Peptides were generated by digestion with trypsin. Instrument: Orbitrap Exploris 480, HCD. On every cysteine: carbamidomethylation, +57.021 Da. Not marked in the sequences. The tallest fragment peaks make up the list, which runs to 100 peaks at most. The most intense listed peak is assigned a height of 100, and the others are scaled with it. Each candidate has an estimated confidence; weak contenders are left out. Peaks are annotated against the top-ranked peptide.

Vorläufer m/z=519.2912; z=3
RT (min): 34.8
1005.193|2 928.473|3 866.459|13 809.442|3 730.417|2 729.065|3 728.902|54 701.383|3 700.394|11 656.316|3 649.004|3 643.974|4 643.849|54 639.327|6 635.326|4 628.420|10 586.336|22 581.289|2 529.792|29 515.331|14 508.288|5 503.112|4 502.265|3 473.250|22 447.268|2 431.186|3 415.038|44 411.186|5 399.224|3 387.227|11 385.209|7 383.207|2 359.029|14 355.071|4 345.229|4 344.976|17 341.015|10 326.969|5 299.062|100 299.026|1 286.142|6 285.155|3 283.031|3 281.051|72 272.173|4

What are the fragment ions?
[(728.90, "y(13)(2+)"), (643.85, "y(11)(2+)"), (529.79, "y(9)(2+)"), (473.25, "y(8)(2+)"), (586.34, "y(10)(2+)"), (700.39, "y(12)(2+)"), (387.23, "y(6)(2+)"), (385.21, "b(4)"), (286.14, "GLD internal"), (272.17, "y(2)"), (928.47, "y(8)-17"), (399.22, "GLDI internal")]

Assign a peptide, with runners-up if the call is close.
VGLDIIGDMLTRPR
Confidence: very strong, 99%
Could also be: none found